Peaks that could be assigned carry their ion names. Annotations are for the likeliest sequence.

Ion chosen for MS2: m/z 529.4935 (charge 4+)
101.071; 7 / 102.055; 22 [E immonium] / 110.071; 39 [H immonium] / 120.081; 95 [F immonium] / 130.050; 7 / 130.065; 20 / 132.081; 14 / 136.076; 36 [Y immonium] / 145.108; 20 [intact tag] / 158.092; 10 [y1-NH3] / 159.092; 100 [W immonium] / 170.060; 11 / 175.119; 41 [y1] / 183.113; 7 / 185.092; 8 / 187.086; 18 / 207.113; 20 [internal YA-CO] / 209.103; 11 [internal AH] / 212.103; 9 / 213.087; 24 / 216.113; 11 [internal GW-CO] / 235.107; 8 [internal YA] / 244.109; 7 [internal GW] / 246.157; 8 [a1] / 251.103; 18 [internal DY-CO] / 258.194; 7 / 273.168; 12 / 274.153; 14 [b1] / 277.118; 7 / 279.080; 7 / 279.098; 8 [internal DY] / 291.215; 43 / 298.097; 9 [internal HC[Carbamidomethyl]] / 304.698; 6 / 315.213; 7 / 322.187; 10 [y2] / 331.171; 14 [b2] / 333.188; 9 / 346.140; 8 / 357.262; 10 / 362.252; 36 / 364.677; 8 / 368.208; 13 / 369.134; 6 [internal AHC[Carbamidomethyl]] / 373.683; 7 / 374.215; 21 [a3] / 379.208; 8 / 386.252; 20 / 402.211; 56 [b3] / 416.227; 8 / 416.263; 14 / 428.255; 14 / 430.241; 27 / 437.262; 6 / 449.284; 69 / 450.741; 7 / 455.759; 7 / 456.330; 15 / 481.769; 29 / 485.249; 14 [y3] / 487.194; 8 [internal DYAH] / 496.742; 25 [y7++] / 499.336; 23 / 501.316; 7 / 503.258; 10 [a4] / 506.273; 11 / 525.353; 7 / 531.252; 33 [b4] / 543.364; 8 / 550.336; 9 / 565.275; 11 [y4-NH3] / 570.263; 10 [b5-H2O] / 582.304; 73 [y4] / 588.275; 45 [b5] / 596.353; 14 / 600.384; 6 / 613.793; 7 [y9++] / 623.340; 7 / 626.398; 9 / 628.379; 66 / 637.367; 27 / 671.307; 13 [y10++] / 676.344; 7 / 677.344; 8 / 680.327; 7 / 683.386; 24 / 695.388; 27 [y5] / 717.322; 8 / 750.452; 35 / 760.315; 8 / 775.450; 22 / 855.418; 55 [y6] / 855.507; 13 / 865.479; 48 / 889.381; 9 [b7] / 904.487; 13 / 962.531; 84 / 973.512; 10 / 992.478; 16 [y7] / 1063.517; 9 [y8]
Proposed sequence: [iTRAQ4plex]-EGAEGWDYAHC[Carbamidomethyl]LPYFR (high)
Modified residues: an iTRAQ 4-plex tag on the N-terminus and carbamidomethylation on C11; Calculated monoisotopic mass: 2113.9438 Da; Error: +0.5 ppm; Intensity explained: 49%; Bond coverage: 15 of 15; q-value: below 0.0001; Protein: Choline dehydrogenase, mitochondrial (Chdh, Q8BJ64); Precursor neutral mass: 2113.945 Da; Order not fixed by the main ion series: none

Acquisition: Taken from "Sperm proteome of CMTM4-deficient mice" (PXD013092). The sample comes from Mus musculus. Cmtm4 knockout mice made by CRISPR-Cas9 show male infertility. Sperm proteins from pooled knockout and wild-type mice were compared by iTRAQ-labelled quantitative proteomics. Sample details: material: sperm; itraq mix: Cmtm4 knockout and wild type. The proteins had been digested by trypsin. The data come from Q Exactive.